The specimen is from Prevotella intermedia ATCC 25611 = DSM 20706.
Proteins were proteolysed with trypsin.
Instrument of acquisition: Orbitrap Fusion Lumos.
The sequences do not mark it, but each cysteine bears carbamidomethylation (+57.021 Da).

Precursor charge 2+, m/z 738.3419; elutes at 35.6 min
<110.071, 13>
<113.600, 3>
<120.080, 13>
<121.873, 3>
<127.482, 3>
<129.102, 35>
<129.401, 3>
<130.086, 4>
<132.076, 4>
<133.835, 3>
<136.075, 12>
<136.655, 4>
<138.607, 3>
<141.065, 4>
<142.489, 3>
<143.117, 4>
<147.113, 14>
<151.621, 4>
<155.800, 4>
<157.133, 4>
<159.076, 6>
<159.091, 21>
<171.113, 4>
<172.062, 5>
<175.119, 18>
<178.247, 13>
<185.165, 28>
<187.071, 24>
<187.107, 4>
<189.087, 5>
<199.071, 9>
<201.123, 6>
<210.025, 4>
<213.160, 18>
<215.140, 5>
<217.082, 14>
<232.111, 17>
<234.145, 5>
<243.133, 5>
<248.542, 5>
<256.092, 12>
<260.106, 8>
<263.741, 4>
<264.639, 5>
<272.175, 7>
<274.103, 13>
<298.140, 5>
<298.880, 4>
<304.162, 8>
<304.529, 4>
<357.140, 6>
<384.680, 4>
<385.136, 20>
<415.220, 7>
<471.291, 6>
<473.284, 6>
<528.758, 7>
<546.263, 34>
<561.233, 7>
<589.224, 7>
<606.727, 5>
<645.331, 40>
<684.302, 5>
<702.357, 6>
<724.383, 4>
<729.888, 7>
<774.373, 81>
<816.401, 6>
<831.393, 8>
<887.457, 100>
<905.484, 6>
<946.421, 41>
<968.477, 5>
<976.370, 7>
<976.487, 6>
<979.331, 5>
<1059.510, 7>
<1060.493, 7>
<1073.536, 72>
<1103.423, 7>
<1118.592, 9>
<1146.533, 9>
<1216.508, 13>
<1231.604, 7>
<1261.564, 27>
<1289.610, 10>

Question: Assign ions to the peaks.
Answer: [(175.119, "y1"), (304.162, "y2"), (546.263, "y4"), (645.331, "y5"), (774.373, "y6"), (887.457, "y7"), (1073.536, "y8"), (1289.610, "y10"), (187.071, "b2"), (274.103, "b3"), (589.224, "b5"), (528.758, "y8-NH3++"), (256.092, "b3-H2O"), (385.136, "b4-H2O"), (684.302, "b6-H2O"), (159.076, "a2"), (561.233, "a5"), (189.087, "int(ES-CO)"), (199.071, "int(ES-H2O)"), (215.140, "int(LE-CO)"), (217.082, "int(ES)"), (243.133, "int(LE)"), (159.091, "Imm-W")]

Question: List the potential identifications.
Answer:
1) GESEWLEVNQER (confidence 0.99)

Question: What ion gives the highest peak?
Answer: At m/z 887.457 the ion is y7, which denotes the last 7 residues (LEVNQER), charge 1+.

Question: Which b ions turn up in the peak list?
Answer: b2, b3 and b5.

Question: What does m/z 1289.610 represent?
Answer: The annotation at m/z 1289.610 is y10, which stands for the last 10 residues (SEWLEVNQER), charge 1+.